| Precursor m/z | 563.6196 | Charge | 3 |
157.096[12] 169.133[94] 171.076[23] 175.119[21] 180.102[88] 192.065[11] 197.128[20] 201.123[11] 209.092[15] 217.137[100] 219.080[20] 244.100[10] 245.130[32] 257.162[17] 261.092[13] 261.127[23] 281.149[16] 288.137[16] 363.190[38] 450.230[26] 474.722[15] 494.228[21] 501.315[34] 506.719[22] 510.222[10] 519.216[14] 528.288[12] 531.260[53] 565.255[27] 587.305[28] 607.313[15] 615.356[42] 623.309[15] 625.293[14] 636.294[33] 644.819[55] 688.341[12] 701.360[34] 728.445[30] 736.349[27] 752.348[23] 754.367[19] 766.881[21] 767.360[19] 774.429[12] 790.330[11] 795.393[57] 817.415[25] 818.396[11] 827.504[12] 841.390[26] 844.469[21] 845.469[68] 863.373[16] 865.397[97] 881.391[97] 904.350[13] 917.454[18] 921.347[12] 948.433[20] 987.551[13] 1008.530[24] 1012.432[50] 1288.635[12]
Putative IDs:
- VGMIDGEC[+57.0215]VINPTRK - 99%
Formula: C70H121N21O23S2; Theoretical neutral mass: 1687.8386 Da; Error: -0.9 ppm; Cleavages seen: 10 of 14; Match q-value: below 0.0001; Measured neutral mass: 1687.837 Da; Order taken from the database: G6-E7, P12-K15
Ions assigned: y4 501.315, y5 615.356, y6 728.445, y7 827.504, y8 987.551, y10^2 587.305, y11 1288.635, y11^2 644.819, y12^2 701.360, y13^2 766.881, y14^2 795.393, b2 157.096, b3 288.137
Likely also present: LMEEIM[+15.9949]SEK/2 at m/z 563.26, with b2 245.130, y3 363.190, y4 510.222, y5 623.309, y6 752.348, y7 881.391, y8 1012.432

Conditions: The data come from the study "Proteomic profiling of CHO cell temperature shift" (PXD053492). Sample origin: Cricetulus griseus. Peptides were produced with trypsin as the protease. Precursors were fragmented using HCD; instrument: Orbitrap Eclipse.